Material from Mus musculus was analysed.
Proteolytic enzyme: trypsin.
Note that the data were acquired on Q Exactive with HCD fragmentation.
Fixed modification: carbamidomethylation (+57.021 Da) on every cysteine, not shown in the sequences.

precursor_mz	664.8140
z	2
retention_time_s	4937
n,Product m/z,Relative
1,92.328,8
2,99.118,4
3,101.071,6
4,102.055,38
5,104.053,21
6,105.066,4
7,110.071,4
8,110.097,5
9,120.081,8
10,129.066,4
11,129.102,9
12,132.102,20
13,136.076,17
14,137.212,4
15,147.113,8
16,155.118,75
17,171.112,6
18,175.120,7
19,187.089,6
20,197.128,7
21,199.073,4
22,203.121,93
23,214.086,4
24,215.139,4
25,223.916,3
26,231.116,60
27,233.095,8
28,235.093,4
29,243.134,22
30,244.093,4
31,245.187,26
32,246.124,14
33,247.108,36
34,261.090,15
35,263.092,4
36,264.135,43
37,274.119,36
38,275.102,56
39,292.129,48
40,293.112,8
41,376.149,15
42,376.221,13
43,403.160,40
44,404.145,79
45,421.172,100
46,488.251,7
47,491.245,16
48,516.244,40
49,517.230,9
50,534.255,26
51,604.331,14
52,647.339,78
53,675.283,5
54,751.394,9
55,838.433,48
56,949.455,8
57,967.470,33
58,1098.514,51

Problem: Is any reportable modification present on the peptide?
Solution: No.

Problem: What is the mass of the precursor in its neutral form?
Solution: M = (m/z − 1.00728) × 2 = 1327.613 Da.

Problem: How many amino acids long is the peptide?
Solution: Its length is 11 residues.

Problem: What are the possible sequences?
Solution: VMMESFIDTQK
Confidence: firm, 99%
Runners-up: nothing close

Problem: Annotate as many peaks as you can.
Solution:
m/z 203.12: a2
m/z 231.12: b2
m/z 1098.51: y9
m/z 838.43: y7
m/z 102.06: imm E
m/z 967.47: y8
m/z 104.05: imm M
m/z 491.25: y4
m/z 604.33: y5
m/z 376.22: y3
m/z 129.10: y1-H2O
m/z 751.39: y6
m/z 120.08: imm F
m/z 949.46: y8-H2O
m/z 147.11: y1
m/z 101.07: imm Q

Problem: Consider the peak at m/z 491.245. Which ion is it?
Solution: The peak at m/z 491.245 is the ion y4, which here means the last 4 residues (DTQK), charge 1+.